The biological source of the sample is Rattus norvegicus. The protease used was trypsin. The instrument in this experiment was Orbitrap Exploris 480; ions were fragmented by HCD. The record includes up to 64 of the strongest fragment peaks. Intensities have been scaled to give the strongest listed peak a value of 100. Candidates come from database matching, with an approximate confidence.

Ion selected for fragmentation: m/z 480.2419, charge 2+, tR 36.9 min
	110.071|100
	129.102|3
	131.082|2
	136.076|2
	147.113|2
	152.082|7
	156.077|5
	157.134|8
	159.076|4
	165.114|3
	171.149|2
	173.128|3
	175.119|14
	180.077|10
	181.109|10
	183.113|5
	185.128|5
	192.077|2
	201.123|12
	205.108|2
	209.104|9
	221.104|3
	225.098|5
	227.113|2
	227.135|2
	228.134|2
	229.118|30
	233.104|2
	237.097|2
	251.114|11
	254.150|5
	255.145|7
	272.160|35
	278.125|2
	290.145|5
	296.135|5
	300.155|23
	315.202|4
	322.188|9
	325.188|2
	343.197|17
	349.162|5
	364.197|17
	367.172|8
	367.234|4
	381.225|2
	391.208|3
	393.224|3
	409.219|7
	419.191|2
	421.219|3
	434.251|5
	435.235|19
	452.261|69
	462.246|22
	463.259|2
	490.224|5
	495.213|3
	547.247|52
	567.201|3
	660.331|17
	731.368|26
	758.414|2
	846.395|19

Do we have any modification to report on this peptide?
None.

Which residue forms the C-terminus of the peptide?
Arginine [R].

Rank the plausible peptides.
LDALGAEDR (0.99)

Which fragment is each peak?
175.119 = y1+, 201.123 = a2+, 229.118 = b2+, 272.160 = a3+, 290.145 = y2+, 300.155 = b3+, 419.191 = y3+, 490.224 = y4+, 547.247 = y5+, 660.331 = y6+, 731.368 = y7+, 846.395 = y8+